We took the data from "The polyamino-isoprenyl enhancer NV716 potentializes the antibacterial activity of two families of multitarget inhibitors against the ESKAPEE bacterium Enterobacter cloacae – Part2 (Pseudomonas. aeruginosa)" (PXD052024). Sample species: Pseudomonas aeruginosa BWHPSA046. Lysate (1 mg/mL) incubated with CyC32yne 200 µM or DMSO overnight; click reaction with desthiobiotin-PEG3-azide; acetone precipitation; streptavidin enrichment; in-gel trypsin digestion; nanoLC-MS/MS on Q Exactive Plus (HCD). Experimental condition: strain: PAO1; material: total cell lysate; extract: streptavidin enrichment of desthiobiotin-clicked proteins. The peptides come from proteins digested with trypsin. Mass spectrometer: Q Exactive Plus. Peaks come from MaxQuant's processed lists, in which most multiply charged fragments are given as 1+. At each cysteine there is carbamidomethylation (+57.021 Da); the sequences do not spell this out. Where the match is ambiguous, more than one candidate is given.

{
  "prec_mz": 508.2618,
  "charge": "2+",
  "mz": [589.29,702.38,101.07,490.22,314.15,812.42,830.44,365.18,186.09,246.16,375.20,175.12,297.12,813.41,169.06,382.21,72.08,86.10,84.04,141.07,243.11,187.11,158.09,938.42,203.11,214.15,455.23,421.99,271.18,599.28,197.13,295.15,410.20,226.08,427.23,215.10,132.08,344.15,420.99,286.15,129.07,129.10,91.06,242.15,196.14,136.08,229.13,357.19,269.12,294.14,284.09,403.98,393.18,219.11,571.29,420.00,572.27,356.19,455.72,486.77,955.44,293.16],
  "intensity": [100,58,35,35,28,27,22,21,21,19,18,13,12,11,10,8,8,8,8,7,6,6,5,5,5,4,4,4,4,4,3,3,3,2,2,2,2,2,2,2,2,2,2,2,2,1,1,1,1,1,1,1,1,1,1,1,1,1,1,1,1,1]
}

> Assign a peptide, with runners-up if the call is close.
ANQIVDEAR
Probability: 99%
Alternative assignments: none

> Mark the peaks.
589.29 [y5]; 702.38 [y6]; 101.07 [immonium Q]; 490.22 [y4]; 314.15 [b3]; 812.42 [y7-H2O]; 830.44 [y7]; 186.09 [b2]; 246.16 [y2]; 375.20 [y3]; 175.12 [y1]; 297.12 [b3-NH3]; 813.41 [y7-NH3]; 169.06 [b2-NH3]; 72.08 [immonium V]; 86.10 [immonium L/I]; 84.04 [immonium E-H2O]; 243.11 [int. NQ]; 187.11 [int. VD-CO]; 158.09 [a2]; 214.15 [int. QI-CO]; 295.15 [y5++]; 410.20 [b4-NH3]; 427.23 [b4]; 215.10 [int. VD]; 344.15 [int. VDE]; 286.15 [a3]; 242.15 [int. QI]; 229.13 [y2-NH3]; 357.19 [y3-H2O]; 571.29 [y5-H2O]; 572.27 [y5-NH3]; 356.19 [int. NQI]

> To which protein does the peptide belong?
ATP synthase subunit b (atpF, Q9HT16), residues 83 to 91.

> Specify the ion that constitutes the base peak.
The ion y5 accounts for m/z 589.29: the last 5 residues (VDEAR), charge 1+.